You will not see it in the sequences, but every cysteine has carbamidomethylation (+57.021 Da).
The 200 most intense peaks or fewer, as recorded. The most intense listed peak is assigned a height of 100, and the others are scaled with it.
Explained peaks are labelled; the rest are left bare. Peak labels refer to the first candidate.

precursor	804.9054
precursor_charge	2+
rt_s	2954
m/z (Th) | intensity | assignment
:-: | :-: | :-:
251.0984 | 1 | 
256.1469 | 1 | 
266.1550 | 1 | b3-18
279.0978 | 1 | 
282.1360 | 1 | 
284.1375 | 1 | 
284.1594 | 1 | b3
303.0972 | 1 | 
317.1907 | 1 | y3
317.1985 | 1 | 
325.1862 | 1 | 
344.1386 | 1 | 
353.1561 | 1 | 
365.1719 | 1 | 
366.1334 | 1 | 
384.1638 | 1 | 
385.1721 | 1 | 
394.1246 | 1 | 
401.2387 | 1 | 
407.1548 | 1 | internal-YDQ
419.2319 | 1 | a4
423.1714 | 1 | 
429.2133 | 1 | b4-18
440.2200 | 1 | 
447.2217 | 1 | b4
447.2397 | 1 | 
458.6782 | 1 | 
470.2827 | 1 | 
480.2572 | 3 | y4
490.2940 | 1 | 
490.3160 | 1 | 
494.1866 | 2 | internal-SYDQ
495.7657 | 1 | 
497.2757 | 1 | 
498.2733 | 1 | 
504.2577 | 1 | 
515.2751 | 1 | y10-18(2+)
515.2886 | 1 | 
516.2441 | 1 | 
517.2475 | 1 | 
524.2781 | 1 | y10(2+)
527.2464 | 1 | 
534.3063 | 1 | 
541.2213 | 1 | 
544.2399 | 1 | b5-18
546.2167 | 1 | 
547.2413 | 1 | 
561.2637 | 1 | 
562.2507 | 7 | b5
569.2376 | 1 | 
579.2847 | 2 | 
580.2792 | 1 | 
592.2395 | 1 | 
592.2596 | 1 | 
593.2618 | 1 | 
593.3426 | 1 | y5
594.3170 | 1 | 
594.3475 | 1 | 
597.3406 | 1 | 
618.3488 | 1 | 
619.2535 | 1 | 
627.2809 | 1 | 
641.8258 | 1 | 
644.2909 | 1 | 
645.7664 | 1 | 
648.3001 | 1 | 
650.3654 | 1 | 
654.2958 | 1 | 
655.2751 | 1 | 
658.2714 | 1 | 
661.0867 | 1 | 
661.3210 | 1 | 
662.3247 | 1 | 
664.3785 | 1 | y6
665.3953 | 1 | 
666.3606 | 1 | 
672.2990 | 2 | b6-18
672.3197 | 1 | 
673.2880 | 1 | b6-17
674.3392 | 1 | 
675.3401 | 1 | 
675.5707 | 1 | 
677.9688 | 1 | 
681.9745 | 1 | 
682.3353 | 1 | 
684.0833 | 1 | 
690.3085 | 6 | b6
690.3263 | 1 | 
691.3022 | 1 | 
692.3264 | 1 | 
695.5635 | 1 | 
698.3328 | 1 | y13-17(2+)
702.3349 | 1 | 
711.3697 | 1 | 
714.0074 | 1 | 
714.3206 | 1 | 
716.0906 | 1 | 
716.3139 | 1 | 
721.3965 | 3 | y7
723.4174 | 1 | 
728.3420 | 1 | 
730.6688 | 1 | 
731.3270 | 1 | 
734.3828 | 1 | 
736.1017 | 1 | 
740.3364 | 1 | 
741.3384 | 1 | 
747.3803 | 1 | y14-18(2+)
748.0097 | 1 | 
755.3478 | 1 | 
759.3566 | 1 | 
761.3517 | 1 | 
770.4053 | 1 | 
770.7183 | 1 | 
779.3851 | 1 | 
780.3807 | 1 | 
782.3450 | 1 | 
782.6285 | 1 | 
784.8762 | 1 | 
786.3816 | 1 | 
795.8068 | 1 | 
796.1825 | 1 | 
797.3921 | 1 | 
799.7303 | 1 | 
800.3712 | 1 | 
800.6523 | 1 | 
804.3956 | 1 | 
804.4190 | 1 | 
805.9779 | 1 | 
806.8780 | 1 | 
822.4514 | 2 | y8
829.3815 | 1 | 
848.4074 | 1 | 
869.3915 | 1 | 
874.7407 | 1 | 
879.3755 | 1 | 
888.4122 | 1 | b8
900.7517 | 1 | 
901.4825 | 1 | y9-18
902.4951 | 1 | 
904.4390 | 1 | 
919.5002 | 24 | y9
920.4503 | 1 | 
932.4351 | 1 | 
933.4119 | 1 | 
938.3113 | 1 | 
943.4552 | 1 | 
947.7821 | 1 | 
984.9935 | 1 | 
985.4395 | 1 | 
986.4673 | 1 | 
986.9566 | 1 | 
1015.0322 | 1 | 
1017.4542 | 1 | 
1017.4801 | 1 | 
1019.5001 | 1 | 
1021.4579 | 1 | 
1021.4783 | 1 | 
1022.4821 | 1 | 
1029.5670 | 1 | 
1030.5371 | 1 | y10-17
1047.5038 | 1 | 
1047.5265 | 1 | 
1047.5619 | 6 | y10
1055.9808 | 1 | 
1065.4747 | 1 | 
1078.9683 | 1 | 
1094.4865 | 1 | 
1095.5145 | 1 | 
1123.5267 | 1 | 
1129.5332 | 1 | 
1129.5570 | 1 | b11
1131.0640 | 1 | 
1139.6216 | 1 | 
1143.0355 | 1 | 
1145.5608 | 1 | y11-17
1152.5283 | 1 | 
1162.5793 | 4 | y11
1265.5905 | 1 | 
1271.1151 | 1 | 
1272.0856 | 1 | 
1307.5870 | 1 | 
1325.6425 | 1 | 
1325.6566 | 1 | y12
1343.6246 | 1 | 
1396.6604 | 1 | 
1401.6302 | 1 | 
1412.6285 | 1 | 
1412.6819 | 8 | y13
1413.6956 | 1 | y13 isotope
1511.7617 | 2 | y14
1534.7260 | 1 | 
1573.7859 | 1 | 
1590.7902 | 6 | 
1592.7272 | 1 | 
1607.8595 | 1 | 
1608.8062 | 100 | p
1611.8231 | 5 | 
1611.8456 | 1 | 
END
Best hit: PVSYDQPTGALYAAR, probability 99%
Modified residues: none
Chemical formula: C72H109N19O23
Bond coverage: 12 of 14
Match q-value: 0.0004
Cleavage: one end was not made by the enzyme

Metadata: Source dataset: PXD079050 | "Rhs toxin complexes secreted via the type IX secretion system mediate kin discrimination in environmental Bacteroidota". The biological material was derived from Chryseobacterium nematophagum. Sample details: material: culture supernatant (secreted proteins); genotype: wild type; time: overnight culture; extract: TCA precipitation. Peptides were generated by digestion with trypsin. Recorded on timsTOF HT.